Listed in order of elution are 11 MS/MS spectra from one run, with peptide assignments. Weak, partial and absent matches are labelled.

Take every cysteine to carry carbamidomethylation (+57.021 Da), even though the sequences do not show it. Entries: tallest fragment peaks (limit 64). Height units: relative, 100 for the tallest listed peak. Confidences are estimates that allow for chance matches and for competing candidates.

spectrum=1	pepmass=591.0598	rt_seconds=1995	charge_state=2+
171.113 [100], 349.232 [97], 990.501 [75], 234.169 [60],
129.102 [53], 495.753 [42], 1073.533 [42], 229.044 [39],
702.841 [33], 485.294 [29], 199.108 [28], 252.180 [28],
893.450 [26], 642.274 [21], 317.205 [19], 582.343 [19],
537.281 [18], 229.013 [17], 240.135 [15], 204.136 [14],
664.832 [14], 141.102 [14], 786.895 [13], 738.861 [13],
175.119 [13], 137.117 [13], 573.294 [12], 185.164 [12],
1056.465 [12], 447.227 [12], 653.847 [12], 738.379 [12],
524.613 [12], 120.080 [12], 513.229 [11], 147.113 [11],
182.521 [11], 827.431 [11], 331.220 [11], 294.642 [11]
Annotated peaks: no ion series assigned
Best candidate: unidentified
Measured neutral mass: 1180.105 Da

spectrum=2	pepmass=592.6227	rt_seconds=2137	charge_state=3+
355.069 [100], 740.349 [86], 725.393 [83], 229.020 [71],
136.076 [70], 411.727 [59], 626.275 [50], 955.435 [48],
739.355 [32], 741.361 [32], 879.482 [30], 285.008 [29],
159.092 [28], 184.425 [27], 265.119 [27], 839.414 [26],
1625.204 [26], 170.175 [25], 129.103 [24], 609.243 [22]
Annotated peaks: no ion series assigned
Best candidate: unidentified
Measured neutral mass: 1774.846 Da

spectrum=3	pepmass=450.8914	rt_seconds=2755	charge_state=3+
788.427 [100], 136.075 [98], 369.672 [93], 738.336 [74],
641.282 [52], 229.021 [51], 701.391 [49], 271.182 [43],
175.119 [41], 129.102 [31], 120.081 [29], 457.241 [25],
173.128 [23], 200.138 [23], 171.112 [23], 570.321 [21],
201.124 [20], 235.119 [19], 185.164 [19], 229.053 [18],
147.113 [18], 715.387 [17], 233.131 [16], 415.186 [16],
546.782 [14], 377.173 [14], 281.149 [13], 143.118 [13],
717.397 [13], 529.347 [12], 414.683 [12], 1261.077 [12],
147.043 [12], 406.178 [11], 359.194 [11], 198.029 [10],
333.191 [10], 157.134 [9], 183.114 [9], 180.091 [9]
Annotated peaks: no ion series assigned
Best candidate: unknown
Measured neutral mass: 1349.652 Da

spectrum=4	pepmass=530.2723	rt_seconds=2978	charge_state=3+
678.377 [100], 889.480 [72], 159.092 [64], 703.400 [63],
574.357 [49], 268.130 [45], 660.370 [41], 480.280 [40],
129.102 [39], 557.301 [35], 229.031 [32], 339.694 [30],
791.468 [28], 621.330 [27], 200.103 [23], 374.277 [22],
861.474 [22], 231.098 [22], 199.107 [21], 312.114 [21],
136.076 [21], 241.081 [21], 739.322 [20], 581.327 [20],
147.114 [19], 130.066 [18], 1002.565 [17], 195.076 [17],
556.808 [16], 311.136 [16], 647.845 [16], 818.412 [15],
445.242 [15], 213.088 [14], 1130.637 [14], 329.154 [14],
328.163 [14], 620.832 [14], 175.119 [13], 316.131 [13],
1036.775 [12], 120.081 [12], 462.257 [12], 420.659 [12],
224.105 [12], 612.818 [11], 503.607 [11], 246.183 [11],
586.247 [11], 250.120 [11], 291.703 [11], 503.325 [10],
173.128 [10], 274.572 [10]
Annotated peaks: no ion series assigned
Best candidate: none found
Measured neutral mass: 1587.795 Da

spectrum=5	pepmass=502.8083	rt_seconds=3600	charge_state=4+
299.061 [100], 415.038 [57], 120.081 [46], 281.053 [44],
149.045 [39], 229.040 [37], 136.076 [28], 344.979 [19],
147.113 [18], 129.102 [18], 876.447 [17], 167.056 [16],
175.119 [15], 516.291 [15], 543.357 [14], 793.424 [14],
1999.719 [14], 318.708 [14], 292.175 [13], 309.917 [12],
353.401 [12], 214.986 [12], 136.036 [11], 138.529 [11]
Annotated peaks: no ion series assigned
Best candidate: not identified
Measured neutral mass: 2007.204 Da

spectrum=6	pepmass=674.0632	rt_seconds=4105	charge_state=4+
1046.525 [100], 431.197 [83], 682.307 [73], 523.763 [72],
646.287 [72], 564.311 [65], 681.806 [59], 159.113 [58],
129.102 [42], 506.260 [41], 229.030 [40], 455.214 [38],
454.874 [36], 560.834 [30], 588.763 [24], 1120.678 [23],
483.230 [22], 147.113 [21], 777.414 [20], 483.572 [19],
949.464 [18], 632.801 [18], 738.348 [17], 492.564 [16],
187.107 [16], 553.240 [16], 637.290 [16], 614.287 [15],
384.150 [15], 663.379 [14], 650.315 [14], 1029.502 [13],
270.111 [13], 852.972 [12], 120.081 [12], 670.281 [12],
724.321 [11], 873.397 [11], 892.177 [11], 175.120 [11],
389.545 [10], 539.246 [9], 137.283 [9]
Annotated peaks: no ion series assigned
Best candidate: unknown
Measured neutral mass: 2692.224 Da

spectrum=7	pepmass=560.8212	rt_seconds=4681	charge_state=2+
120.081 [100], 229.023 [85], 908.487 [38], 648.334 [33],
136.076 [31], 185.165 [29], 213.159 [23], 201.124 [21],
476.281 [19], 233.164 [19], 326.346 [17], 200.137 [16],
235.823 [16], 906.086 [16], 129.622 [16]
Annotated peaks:
F immonium	120.081
a_2	185.165
internal-LS	201.124
b_2	213.159
y_4	476.281
y_6	648.334
y_8	908.487
Best candidate: LVFIGDTLSR
Probability correct: 80%
Also possible: something unlisted - 20%
Measured neutral mass: 1119.628 Da

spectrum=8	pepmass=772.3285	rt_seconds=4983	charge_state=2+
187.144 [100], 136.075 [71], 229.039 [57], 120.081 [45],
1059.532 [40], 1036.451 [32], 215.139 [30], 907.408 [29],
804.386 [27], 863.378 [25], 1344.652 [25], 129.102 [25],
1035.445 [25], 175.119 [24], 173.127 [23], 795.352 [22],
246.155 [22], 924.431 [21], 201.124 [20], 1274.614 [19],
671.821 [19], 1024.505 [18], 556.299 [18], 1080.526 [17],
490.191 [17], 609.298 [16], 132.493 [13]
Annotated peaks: no ion series assigned
Best candidate: no confident match
Measured neutral mass: 1542.642 Da

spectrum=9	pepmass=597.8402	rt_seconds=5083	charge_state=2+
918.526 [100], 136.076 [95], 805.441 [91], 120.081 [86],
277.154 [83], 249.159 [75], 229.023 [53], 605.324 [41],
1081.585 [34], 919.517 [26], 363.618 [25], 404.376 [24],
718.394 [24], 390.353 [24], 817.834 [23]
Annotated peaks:
Y immonium	136.076
a_2	249.159
b_2	277.154
y_5	605.324
y_7	805.441
y_8	918.526
y_9	1081.585
Best candidate: LYLSLLTESR
Probability correct: 90%
Modifications: none
Source protein: Splicing regulator ARVCF (ARVCF, O00192)
Measured neutral mass: 1193.666 Da

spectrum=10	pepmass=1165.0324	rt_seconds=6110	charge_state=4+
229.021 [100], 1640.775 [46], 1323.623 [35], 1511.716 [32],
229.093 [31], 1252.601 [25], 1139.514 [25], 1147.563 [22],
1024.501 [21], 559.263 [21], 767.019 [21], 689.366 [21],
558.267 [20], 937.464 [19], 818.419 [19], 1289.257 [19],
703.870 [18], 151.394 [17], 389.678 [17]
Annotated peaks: no ion series assigned
Best candidate: unidentified
Measured neutral mass: 4656.100 Da

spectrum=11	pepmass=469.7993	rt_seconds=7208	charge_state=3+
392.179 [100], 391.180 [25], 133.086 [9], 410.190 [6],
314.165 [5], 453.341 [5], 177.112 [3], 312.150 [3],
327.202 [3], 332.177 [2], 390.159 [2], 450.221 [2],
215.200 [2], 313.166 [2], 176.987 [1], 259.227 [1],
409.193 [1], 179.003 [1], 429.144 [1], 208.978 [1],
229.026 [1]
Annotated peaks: no ion series assigned
Best candidate: not identified
Measured neutral mass: 1406.376 Da

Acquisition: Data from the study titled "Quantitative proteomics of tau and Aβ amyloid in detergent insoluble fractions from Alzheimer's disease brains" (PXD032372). Organism(s): Homo sapiens. Sample details: material: frontal cortex; clinical group: Alzheimer's disease. Proteolytic enzyme: trypsin. MS/MS on Orbitrap Eclipse, fragmentation by HCD.